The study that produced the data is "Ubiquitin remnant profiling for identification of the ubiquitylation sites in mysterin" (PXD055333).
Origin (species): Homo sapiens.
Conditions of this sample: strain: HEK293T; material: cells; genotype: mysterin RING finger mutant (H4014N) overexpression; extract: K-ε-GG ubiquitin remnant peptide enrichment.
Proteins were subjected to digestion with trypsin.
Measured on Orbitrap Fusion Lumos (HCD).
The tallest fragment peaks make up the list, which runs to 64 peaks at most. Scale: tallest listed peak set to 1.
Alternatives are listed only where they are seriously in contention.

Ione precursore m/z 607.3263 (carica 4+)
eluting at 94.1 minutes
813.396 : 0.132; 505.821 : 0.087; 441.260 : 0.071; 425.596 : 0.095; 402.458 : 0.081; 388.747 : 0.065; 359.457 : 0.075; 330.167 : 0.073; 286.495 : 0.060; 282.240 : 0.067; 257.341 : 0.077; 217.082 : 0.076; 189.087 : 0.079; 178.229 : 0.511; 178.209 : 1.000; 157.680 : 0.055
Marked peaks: 813.396 -> y9 | 217.082 -> b2 | 330.167 -> b3 | 189.087 -> a2
Likeliest peptide: SEILMSLQK[GG]VLSGLGGAAASSHR [low, 60%]
Observed mass: 2425.276 Da